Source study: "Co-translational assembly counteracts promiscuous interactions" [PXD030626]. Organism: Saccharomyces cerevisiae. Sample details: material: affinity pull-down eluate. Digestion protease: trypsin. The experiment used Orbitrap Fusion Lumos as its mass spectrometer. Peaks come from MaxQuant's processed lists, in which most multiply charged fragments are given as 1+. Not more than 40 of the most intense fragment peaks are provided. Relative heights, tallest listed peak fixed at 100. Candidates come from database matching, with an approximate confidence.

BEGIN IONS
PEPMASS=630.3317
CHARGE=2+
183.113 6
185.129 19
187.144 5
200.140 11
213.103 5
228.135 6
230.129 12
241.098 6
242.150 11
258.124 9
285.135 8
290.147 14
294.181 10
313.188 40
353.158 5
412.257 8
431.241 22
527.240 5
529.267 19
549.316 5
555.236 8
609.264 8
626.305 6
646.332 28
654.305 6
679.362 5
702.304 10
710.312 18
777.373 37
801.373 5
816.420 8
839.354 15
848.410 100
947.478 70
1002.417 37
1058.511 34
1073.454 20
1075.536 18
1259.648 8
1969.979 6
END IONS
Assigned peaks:
- y7, 848.41
- y8, 947.48
- b3, 313.19
- y6, 777.37
- y9-NH3, 1058.51
- y5, 646.33
- y3, 431.24
- y9-H2O^2, 529.27
- b2, 185.13
- y9, 1075.54
- internal QV-CO, 200.14
- internal LQ, 242.15
- y2, 294.18
- internal HF, 285.14
- b4, 412.26
- internal QV, 228.14
- internal SQH, 353.16
Proposed peptide: ALQVAMSQHFK, 99%
Formula: C56H90N16O15S; Bonds covered: 7 of 10; From protein: Coatomer subunit alpha (COP1, P53622); Residues: 1085-1095; Protein's organism: Saccharomyces cerevisiae; Peptide ends: one end was not made by the enzyme